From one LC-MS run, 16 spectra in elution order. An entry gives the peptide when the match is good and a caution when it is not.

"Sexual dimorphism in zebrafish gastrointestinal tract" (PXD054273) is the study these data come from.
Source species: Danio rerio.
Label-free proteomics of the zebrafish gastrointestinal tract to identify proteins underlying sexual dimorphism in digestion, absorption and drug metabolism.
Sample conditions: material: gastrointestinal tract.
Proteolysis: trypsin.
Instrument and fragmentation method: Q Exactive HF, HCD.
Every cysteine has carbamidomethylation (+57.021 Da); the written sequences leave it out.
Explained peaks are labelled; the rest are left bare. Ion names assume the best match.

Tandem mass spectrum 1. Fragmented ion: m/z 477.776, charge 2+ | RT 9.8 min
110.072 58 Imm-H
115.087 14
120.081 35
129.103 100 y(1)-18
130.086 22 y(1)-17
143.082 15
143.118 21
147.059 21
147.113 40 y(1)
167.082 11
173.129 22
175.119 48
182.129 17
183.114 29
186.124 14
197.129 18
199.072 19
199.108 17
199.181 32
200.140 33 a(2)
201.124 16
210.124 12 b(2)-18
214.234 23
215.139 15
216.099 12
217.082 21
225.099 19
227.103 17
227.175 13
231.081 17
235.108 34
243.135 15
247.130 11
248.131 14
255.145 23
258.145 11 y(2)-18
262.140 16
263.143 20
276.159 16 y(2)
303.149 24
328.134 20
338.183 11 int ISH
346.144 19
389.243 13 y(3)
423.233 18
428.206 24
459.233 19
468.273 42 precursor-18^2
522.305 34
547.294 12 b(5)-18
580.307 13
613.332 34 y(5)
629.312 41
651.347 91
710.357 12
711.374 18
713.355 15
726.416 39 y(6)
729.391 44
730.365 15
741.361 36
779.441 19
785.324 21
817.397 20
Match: QVISHLEK isolated at M+1
Assignment confidence: almost certain
Modified residues: none; Calculated monoisotopic mass: 952.5342 Da; Share of listed intensity explained: 28%; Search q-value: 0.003; Residues the ladder does not order: Q1-V2, S4-H5

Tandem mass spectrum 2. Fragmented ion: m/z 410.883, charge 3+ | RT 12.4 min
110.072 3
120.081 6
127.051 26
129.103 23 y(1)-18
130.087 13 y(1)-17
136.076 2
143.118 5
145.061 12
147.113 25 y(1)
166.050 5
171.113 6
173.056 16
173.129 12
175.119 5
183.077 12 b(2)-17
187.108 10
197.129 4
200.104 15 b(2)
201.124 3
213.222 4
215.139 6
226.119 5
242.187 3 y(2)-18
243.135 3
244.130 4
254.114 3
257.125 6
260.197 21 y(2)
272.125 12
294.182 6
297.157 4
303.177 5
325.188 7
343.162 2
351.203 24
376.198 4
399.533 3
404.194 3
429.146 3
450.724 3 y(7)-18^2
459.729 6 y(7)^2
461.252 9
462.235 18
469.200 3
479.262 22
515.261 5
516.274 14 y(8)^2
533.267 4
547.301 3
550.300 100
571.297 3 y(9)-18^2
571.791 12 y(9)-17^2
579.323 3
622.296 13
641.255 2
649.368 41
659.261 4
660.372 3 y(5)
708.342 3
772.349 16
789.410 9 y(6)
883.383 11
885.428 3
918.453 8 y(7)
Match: AQLEEERDLK
Assignment confidence: almost certain
Modified residues: none; Calculated monoisotopic mass: 1229.6252 Da; Share of listed intensity explained: 26%; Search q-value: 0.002; Residues the ladder does not order: A1-Q2, E6-D8

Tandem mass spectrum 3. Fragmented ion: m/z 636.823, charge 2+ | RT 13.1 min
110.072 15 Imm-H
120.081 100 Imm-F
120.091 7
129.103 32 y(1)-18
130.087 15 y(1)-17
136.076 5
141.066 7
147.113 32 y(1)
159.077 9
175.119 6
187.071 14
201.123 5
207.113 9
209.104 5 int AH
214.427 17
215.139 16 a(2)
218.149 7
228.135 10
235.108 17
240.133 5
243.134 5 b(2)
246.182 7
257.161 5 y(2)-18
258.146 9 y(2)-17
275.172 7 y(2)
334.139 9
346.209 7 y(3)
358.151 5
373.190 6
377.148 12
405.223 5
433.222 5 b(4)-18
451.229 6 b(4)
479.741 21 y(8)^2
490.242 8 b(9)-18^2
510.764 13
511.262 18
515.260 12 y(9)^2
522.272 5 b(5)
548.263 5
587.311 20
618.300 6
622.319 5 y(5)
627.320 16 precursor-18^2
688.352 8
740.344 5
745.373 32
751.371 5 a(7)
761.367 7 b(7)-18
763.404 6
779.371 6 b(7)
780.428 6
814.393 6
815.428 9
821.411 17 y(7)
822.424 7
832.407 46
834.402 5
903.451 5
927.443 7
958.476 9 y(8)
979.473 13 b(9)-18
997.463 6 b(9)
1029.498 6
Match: ELAHAQEFAQK isolated at M+1
Assignment confidence: almost certain
Modified residues: none; Calculated monoisotopic mass: 1270.6306 Da; Share of listed intensity explained: 51%; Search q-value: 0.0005; Residues the ladder does not order: E1-L2

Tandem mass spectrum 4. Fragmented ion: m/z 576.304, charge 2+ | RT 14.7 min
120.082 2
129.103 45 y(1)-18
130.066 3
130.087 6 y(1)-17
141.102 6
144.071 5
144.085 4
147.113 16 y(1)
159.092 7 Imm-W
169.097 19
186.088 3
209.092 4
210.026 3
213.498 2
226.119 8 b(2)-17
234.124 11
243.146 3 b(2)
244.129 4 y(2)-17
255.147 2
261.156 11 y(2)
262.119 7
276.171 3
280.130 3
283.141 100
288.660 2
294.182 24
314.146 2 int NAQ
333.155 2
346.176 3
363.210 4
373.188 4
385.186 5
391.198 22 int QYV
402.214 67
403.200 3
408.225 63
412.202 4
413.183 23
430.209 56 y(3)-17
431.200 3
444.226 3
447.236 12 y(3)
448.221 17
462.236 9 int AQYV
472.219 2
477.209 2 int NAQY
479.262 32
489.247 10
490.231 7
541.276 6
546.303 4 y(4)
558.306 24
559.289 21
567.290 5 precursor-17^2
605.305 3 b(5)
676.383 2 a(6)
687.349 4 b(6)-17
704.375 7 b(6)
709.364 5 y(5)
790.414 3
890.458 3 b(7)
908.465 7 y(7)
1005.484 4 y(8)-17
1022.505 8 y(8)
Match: KNAQYVWNK isolated at M+1
Assignment confidence: almost certain
Modified residues: none; Calculated monoisotopic mass: 1149.5931 Da; Share of listed intensity explained: 33%; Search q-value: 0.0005; Residues the ladder does not order: A3-Q4

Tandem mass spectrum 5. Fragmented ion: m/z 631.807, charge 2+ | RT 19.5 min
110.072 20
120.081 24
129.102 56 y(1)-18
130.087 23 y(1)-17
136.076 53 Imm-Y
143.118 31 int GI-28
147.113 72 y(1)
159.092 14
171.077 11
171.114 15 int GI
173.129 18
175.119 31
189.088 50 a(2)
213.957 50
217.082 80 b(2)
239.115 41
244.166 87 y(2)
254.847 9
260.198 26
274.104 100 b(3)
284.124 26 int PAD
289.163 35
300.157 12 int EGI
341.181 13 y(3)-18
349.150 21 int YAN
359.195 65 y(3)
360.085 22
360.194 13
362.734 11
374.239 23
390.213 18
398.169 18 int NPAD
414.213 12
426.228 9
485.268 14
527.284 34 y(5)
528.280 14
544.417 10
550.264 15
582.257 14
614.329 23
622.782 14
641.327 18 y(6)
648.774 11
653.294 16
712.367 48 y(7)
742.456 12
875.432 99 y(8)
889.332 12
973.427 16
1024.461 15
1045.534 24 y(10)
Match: SEGIYANPADPK isolated at M+1
Assignment confidence: almost certain
Modified residues: none; Calculated monoisotopic mass: 1260.5986 Da; Share of listed intensity explained: 62%; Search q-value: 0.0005; Residues the ladder does not order: S1-E2, P8-A9

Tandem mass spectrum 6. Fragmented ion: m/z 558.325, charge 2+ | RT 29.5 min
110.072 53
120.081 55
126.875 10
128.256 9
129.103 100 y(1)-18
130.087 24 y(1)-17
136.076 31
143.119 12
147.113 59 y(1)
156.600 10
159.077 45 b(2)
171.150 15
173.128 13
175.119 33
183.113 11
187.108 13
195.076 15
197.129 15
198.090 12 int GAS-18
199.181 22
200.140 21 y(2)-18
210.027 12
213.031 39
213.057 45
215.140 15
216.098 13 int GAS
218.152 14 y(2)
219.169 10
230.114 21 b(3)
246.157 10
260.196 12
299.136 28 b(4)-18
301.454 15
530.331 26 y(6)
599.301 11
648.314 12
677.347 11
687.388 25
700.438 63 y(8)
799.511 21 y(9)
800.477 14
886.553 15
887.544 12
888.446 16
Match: TGASVGIGAAIAK
Assignment confidence: almost certain
Modified residues: none; Calculated monoisotopic mass: 1114.6346 Da; Share of listed intensity explained: 43%; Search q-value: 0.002; Residues the ladder does not order: T1-G2, G6-I7, G8-I11

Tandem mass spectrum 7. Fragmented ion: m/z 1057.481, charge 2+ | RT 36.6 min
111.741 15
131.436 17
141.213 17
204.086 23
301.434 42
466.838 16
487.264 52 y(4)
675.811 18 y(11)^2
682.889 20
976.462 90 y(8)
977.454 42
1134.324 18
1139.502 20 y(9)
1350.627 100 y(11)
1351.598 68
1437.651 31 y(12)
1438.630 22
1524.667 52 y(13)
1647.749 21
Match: TSTGELSSPNYPDNYPTNR isolated at M+1
Assignment confidence: highly likely
Modified residues: none; Calculated monoisotopic mass: 2111.9396 Da; Share of listed intensity explained: 53%; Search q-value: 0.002; Residues the ladder does not order: T1-L6, P9-N10, P12-Y15, P16-R19

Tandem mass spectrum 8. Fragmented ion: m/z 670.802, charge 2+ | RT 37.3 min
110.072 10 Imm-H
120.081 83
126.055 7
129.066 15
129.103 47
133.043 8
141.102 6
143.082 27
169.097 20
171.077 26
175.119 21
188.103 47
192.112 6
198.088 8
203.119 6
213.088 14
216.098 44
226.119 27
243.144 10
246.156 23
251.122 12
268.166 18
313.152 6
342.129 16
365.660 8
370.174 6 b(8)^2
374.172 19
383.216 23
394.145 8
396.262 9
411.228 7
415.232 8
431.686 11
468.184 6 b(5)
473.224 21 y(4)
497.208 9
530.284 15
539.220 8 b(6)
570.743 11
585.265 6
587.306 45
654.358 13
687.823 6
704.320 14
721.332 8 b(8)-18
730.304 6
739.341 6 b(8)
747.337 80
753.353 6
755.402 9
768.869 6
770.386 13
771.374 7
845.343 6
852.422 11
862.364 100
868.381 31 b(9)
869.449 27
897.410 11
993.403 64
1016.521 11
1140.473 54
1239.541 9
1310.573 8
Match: GSDHAASLEPDEL
Assignment confidence: about even

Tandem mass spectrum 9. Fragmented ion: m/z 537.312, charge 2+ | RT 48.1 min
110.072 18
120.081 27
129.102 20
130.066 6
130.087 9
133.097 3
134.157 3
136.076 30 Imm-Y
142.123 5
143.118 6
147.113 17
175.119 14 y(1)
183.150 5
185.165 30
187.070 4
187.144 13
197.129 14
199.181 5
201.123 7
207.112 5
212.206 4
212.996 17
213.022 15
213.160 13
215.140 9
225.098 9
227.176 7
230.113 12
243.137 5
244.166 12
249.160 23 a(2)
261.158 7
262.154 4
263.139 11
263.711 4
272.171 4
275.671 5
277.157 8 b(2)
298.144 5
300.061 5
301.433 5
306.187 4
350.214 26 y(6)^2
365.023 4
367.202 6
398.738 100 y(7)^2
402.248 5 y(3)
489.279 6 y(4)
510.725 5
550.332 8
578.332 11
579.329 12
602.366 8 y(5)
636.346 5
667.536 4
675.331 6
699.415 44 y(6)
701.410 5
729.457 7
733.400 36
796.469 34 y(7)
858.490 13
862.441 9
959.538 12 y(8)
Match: LYPPLSNIR isolated at M+1
Assignment confidence: almost certain
Modified residues: none; Calculated monoisotopic mass: 1071.6077 Da; Share of listed intensity explained: 39%; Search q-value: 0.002; Residues the ladder does not order: N7-I8

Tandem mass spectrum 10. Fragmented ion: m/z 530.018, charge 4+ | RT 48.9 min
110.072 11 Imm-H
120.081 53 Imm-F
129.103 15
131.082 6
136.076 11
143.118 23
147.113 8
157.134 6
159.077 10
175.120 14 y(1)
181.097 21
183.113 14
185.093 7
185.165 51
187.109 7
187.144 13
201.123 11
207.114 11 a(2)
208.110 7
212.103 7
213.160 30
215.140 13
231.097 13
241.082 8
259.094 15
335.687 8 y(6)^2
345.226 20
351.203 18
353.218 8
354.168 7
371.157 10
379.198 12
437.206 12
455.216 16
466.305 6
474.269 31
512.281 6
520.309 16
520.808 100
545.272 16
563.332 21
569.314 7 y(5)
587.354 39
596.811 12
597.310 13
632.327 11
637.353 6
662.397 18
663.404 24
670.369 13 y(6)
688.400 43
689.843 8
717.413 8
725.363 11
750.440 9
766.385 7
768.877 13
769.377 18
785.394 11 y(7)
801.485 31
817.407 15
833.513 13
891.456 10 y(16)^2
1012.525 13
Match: FSTGANRPGIW[Dioxidation]IDTGIHSR
Assignment confidence: less likely
Lower-ranked matches: FSTGANRPGIW[Dioxidation]IDTGLHSR, less likely
These differ only by I and L, which have the same mass.

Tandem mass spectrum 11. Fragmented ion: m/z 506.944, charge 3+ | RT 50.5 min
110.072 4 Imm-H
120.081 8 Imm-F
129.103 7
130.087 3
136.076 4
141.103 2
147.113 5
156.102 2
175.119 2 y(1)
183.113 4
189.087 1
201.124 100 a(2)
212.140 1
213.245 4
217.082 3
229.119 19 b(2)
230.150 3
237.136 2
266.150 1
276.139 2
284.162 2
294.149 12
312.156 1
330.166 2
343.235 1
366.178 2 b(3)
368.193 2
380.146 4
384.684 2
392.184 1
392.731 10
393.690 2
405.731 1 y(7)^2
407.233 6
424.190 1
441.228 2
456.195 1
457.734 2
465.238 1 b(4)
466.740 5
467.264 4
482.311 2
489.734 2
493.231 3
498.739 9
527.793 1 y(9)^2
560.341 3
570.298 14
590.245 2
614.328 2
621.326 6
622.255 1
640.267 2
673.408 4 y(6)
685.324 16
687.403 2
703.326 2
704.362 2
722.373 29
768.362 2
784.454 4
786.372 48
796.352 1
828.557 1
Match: DLHVPFHSLQAVR
Assignment confidence: less likely
Lower-ranked matches: LKIEKENQELM[Oxidation]K, less likely
More than one sequence is compatible with the scan.

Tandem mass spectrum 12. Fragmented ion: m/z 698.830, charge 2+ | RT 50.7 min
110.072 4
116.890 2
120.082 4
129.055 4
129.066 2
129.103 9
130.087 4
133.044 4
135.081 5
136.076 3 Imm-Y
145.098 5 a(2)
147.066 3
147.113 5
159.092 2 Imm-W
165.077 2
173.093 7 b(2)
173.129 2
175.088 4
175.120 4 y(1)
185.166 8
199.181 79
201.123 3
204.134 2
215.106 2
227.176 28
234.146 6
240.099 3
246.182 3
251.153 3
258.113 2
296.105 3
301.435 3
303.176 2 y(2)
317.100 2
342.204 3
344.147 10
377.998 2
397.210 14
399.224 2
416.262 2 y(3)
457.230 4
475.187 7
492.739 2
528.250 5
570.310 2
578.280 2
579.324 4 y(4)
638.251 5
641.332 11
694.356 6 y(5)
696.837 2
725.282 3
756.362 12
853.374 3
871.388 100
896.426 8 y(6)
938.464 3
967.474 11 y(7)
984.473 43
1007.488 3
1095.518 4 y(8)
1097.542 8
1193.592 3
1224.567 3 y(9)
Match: TAEQAW[Oxidation]DYLQR
Assignment confidence: about even

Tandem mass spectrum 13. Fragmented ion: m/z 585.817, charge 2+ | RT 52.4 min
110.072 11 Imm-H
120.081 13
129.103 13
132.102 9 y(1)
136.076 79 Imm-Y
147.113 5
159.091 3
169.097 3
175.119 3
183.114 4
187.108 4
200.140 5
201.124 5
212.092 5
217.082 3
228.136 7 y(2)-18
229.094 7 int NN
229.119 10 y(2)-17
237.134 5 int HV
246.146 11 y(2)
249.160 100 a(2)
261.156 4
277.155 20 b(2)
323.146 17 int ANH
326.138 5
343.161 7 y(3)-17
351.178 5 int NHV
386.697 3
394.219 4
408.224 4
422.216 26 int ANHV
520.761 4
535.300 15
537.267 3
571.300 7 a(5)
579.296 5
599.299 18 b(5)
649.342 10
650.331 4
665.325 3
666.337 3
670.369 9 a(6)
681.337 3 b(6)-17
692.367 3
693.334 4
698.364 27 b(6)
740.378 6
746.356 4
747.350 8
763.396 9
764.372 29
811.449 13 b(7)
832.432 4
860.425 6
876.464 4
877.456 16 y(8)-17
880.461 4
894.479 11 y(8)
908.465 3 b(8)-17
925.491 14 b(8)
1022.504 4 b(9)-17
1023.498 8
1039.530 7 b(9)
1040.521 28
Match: YIANHVLNNL
Assignment confidence: almost certain
Modified residues: none; Calculated monoisotopic mass: 1169.6193 Da; Share of listed intensity explained: 64%; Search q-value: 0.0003; Residues the ladder does not order: Y1-I2, A3-H5

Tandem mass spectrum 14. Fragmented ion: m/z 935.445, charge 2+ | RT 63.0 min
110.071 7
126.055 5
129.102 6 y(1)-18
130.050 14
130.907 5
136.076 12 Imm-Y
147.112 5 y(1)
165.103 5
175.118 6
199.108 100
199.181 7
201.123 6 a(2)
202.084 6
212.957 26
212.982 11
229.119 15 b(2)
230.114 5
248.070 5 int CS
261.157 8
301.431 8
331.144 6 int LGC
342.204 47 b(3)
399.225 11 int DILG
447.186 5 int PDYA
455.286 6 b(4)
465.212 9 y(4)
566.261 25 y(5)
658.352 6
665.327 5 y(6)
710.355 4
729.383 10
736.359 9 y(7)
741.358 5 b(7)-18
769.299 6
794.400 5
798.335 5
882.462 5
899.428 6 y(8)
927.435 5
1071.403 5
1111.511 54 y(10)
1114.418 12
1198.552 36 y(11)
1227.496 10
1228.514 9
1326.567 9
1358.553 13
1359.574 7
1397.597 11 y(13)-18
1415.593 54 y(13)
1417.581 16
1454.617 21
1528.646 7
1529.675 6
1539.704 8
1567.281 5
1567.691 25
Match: LDILGCSPDYAVTCSAK
Assignment confidence: almost certain
Modified residues: only the fixed ones; Calculated monoisotopic mass: 1868.8648 Da; Share of listed intensity explained: 45%; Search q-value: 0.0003; Residues the ladder does not order: L1-D2, G5-C6, P8-D9, C14-A16

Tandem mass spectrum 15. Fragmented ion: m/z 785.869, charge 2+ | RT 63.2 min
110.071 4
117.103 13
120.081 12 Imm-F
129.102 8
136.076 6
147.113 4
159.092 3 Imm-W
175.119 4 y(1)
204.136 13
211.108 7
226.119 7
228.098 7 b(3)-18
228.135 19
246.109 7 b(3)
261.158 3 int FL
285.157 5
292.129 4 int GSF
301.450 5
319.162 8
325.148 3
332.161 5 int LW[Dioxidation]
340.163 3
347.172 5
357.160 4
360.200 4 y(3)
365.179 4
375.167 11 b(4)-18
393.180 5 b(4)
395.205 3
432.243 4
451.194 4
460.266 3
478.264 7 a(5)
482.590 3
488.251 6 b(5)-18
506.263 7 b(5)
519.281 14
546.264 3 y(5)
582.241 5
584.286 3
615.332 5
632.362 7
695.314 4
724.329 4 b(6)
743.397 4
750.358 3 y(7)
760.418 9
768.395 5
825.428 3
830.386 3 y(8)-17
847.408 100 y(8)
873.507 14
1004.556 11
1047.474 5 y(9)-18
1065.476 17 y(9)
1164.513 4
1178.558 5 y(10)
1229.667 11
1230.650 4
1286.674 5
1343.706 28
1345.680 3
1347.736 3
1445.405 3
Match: TGSFLW[Dioxidation]PGFGENAR
Assignment confidence: highly likely
Modified residues: dioxidation on W6; Calculated monoisotopic mass: 1569.7212 Da; Share of listed intensity explained: 44%; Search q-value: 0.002; Residues the ladder does not order: T1-S3, G8-F9, G10-E11, N12-A13

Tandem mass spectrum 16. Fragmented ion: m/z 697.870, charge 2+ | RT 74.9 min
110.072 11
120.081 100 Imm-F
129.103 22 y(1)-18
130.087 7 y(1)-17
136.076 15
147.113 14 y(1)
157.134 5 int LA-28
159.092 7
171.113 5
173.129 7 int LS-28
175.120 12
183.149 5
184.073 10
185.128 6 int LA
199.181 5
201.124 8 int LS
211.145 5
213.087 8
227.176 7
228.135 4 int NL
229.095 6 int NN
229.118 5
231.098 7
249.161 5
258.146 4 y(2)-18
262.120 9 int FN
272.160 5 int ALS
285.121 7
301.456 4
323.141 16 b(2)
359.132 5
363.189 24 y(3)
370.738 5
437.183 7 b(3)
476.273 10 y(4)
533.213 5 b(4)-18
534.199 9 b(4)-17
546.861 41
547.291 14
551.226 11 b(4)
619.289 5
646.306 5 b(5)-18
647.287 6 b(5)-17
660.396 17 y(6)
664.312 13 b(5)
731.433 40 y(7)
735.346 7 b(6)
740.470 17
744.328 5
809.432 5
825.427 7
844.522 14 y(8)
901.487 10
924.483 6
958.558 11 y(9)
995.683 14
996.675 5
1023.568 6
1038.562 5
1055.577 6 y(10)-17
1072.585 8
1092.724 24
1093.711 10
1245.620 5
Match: [Formyl]-FFNNLALALSEK
Assignment confidence: about even